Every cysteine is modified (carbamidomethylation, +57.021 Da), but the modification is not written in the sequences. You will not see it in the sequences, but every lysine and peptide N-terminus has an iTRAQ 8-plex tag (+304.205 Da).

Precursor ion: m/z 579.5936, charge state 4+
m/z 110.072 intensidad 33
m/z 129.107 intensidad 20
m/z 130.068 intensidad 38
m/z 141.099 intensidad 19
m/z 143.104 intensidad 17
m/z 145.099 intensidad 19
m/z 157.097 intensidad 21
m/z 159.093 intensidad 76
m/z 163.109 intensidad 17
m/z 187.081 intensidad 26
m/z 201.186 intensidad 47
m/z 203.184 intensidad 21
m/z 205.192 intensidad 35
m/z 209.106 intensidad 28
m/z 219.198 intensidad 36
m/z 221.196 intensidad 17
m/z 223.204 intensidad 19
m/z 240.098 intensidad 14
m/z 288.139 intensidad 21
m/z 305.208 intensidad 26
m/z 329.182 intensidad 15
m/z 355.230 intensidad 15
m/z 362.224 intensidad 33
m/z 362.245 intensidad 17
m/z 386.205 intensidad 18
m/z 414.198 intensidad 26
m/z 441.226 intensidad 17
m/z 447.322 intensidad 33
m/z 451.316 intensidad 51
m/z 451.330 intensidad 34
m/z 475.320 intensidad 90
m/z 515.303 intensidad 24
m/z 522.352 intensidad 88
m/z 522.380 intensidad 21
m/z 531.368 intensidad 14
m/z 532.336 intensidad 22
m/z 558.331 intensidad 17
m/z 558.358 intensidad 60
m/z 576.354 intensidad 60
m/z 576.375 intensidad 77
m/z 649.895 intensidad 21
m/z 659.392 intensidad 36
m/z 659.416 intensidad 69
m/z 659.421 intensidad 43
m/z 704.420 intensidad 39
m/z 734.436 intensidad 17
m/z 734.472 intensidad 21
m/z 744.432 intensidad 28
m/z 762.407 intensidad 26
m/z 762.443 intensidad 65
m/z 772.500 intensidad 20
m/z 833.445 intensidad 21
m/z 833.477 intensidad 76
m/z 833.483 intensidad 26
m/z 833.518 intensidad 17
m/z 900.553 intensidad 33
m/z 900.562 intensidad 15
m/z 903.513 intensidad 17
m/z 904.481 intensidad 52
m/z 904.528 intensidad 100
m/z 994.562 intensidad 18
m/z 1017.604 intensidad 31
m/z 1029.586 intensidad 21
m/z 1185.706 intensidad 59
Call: GLTWAALLGVEGAIHAK
Match confidence: 99%
Molecular formula: C93[13C]14H175N27[15N]2O27
Theoretical neutral mass: 2314.3623 Da
Error: -7.3 ppm
Matched intensity: 48%
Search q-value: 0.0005
Protein: TBC1 domain containing kinase (TBCK, A0ABI7ZKW6)
Protein's organism: Felis catus
Stretches of unproven order: G1-L2, G9-V10, G12-A13
Peak assignments: y1+ at 451.316 | y2+ at 522.352 | y3+ at 659.416 | y4+ at 772.500 | y6+ at 900.553 | y7+ at 1029.586 | y7++ at 515.303 | y9+ at 1185.706 | y10++ at 649.895 | b2+ at 475.320 | b3+ at 576.375 | b4+ at 762.443 | b5+ at 833.483 | b6+ at 904.528 | b7+ at 1017.604 | b3-H2O+ at 558.358 | b4-H2O+ at 744.432 | a2+ at 447.322 | GV internal at 157.097 | Imm-H at 110.072 | Imm-W at 159.093

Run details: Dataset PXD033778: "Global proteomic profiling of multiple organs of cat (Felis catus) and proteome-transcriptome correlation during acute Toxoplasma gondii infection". The analysed material came from Felis catus. Experimental condition: time: 7 days post-infection. Enzyme: trypsin. What were the spectra measured on? TripleTOF 5600.